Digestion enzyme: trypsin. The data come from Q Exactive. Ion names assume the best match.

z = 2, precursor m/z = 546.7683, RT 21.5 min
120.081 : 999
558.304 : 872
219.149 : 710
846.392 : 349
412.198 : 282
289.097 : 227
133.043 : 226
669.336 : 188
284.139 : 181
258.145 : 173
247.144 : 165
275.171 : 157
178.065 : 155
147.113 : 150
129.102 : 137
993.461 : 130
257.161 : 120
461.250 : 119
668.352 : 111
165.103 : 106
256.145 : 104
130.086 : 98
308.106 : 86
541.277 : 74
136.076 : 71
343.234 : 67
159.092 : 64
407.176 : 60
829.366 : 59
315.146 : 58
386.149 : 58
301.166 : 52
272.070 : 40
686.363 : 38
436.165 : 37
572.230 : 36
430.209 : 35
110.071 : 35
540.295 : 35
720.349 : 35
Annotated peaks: 120.081 is immonium F | 129.102 is y1-18 | 130.086 is y1-17 | 133.043 is immonium C(cam) | 147.113 is y1 | 159.092 is immonium W | 219.149 is a2 | 247.144 is b2 | 256.145 is int PW-28 | 257.161 is y2-18 | 258.145 is y2-17 | 275.171 is y2 | 284.139 is int PW | 289.097 is int C[+57.0215]Q | 308.106 is int FC[+57.0215] | 315.146 is int WQ | 386.149 is int C[+57.0215]QP | 407.176 is b3 | 412.198 is int QPW | 436.165 is int FC[+57.0215]Q | 461.250 is y3 | 540.295 is y4-18 | 541.277 is y4-17 | 558.304 is y4 | 572.230 is int C[+57.0215]QPW | 669.336 is y5-17 | 686.363 is y5 | 829.366 is y6-17 | 846.392 is y6 | 993.461 is y7
Rank 1: VFC[+57.0215]QPWQK, probability 99%
Theoretical neutral mass: 1091.5222 Da | Precursor error: -0.2 ppm | Share of listed intensity explained: 89% | Backbone bonds with an ion: 7 of 7 | Observed mass: 1091.522 Da | Order not fixed by the main ion series: none